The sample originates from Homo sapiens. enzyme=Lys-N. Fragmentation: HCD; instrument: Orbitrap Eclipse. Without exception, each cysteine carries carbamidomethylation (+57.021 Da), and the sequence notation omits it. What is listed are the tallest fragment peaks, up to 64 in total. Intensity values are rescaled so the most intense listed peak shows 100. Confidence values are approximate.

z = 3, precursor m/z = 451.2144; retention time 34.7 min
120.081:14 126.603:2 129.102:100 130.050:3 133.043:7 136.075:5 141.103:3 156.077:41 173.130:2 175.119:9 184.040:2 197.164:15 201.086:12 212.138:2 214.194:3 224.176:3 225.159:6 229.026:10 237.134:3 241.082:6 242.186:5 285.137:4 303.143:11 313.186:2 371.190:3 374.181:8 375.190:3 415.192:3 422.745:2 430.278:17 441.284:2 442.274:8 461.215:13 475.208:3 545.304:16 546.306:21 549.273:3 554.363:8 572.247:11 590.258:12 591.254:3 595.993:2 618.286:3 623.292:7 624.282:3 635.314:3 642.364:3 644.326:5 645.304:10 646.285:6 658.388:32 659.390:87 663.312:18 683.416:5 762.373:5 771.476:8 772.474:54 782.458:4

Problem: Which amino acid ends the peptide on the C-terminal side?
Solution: H, that is, histidine.

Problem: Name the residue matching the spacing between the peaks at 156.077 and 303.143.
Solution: gap=147.066; residue=phenylalanine (F); residue mass=147.068

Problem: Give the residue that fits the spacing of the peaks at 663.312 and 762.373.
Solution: Between the peaks lies a gap of 99.061, matching valine (V), for which the residue mass is 99.068.

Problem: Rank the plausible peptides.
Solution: {"KYQEGGVESAFH": "99%"}

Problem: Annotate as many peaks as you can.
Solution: 156.077 = y1 | 663.312 = b6 | 120.081 = immonium F | 461.215 = y4 | 590.258 = y5 | 572.247 = y5-H2O | 303.143 = y2 | 645.304 = b6-H2O | 374.181 = y3 | 646.285 = b6-NH3 | 762.373 = b7 | 136.075 = immonium Y | 285.137 = y2-H2O | 635.314 = a6 | 549.273 = b4

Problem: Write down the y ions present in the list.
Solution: y1, y2, y3, y4 and y5.

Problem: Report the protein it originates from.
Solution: Macrophage-capping protein (CAPG, P40121), residues 115 to 126.

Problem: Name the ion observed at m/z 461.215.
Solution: The ion at m/z 461.215 is y4, corresponding to the last 4 residues (SAFH), charge 1+.

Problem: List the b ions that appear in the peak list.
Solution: b4, b6 and b7.